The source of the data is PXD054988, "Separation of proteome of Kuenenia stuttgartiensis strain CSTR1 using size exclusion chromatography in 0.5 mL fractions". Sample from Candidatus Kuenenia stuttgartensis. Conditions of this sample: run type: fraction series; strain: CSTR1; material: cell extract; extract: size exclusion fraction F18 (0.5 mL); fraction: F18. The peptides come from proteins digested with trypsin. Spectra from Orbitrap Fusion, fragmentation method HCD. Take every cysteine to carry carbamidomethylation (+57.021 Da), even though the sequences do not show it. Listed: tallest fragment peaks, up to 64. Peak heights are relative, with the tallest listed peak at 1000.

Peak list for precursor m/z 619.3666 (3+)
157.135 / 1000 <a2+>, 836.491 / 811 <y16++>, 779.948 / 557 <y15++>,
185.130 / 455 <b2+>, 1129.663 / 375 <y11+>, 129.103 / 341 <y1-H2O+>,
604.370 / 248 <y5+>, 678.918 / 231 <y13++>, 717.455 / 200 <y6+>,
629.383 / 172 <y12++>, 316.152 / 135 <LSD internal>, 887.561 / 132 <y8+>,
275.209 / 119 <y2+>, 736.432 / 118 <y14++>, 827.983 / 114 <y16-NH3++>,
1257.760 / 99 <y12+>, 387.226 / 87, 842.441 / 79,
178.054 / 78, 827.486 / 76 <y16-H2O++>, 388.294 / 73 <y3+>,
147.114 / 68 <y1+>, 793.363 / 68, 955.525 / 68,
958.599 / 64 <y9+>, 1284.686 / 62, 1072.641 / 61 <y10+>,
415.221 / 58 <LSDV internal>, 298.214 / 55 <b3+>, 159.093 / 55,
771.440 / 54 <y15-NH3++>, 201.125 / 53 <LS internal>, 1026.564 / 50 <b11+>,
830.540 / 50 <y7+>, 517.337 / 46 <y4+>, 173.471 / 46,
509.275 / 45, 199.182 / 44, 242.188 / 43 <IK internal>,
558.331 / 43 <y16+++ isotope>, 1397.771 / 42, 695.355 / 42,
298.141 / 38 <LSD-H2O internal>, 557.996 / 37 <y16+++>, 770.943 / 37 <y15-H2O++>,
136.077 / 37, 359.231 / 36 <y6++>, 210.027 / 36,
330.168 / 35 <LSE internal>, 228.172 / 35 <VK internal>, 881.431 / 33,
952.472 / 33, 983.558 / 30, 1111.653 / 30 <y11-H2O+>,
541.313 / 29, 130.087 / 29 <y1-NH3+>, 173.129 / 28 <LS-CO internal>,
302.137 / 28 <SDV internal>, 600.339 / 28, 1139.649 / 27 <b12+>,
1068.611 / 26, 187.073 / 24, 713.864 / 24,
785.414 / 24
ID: AILSDVKGNAGLLSEIKK (0.99)
Formula: C82H146N22O26 | Calculated mass: 1855.0779 Da | Precursor error: +0.1 ppm | Explained intensity: 86% | Protein match: Putative phosphoglucomutase (pgm, A0A6G7GY81) | Species: Kuenenia stuttgartiensis | Neutral mass: 1855.078 Da